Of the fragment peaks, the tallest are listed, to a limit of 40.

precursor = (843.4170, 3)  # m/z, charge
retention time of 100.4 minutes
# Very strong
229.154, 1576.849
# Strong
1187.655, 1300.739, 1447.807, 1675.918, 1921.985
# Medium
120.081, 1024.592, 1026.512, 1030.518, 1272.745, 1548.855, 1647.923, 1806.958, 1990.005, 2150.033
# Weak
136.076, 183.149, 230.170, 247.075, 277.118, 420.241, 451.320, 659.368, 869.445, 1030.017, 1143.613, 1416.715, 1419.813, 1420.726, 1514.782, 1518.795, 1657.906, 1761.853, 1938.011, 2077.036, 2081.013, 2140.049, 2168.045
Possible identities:
- [TMTpro]-DGK[TMTpro]DYIFEVMDC[Carbamidomethyl]SMPL, very high
Modified residues: a TMTpro tag on the N-terminus, a TMTpro tag on K3 and carbamidomethylation on C12 | Formula: C99[13C]14H176N20[15N]4O34S3 | Theoretical neutral mass: 2527.2294 Da | Precursor error: -0.1 ppm | Cleavages seen: 10 of 15 | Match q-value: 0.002 | Protein's organism: Rattus norvegicus | Precursor neutral mass: 2527.229 Da
Matched peaks: Imm-F = 120.081 | Imm-Y = 136.076 | y2 = 229.154 | internal-MD = 247.075 | internal-FE = 277.118 | b1 = 420.241 | b4 = 1024.592 | b5 = 1187.655 | a6 = 1272.745 | b6 = 1300.739 | a7 = 1419.813 | b7 = 1447.807 | a8 = 1548.855 | b8 = 1576.849 | a9 = 1647.923 | b9-18 = 1657.906 | b9 = 1675.918 | b10 = 1806.958 | b11 = 1921.985

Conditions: Sample source (organism): Rattus norvegicus. Experimental condition: material: hippocampus; time: aged (70 weeks old at start); tmt mix: ethanol gavage and water gavage rats; fraction: 23. Proteins were proteolysed with trypsin. MS used: Q Exactive HF.